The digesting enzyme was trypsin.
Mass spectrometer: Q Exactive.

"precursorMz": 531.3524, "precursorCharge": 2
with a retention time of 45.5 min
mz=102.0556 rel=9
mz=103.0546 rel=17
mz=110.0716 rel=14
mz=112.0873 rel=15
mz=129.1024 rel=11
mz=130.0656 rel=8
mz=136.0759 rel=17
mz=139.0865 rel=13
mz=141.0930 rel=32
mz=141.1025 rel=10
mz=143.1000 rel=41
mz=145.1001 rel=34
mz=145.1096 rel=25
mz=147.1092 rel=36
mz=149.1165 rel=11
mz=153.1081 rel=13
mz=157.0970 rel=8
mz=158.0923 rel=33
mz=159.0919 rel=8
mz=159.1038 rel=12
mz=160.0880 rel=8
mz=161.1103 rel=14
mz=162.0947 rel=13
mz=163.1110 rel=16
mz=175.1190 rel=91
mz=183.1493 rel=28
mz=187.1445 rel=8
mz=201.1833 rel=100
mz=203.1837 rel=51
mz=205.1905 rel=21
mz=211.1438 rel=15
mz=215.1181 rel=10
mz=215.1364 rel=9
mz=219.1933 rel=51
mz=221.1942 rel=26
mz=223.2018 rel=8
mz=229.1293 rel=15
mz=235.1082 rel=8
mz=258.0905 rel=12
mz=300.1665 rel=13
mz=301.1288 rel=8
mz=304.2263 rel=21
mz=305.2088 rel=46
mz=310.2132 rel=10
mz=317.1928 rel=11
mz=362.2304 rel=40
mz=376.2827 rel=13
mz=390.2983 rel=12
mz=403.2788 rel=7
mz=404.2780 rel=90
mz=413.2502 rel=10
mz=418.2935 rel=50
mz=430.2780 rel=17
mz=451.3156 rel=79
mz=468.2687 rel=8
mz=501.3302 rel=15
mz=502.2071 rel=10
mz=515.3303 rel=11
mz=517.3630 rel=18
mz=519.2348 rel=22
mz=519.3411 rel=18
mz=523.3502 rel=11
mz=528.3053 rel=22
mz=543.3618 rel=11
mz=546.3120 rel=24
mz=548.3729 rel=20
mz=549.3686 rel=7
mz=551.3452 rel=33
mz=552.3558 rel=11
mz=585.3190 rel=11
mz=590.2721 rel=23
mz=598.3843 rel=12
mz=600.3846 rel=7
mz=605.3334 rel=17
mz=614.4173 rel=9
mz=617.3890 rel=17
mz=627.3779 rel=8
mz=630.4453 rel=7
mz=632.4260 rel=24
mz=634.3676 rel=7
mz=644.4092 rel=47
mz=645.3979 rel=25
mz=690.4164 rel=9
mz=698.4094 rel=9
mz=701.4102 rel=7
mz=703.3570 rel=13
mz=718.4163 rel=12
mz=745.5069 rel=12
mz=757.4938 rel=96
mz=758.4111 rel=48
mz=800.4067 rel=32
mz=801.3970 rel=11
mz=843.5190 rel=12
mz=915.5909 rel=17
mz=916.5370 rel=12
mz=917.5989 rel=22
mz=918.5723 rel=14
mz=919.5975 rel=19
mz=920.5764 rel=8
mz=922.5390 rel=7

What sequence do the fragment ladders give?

A neutral mass of 1060.690 Da follows from the precursor at m/z 531.3524 with charge 2+.

y series (read from the C-terminus; start 19.018, water plus a proton):
y1 175.1190: +156.1012 = R
y3 317.1928: +142.0738 = possibly A + A
y4 430.2780: +113.0852 = L/I
y5 543.3618: +113.0838 = L/I
y6 644.4092: +101.0474 = T
MH+ exceeds the last y ion by 417.29, corresponding to L/I with the terminal +304.21

Take a proton (1.007) as the start and read the b series from the N-terminus:
b1 418.2935: +417.2862 = L/I with the terminal +304.21
b2 519.3411: +101.0476 = T
b3 632.4260: +113.0849 = L/I
b4 745.5069: +113.0809 = L/I
The last b ion falls 298.18 short of MH+ minus water, which corresponds to unidentified residues

Result: [iTRAQ8plex]-LTLL<142.0738>R, incomplete where a mass is shown. I and L are not distinguished.

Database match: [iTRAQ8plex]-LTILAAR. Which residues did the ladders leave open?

The gap of 142.0738 is AA, calculated 142.074.
Whole peptide: calculated 1060.691 Da, measured 1060.690.

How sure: 95%
Fragment assignments: imm. R-NH3 = 112.09, y(1)-NH3 = 158.09, y(1) = 175.12, y(2)-NH3 = 229.13, y(3)-NH3 = 300.17, y(3) = 317.19, a(1) = 390.30, y(4)-NH3 = 413.25, b(1) = 418.29, y(4) = 430.28, b(2)-H2O = 501.33, b(2) = 519.34, y(5) = 543.36, b(3)-H2O = 614.42, y(6)-NH3 = 627.38, b(3) = 632.43, y(6) = 644.41, b(4) = 745.51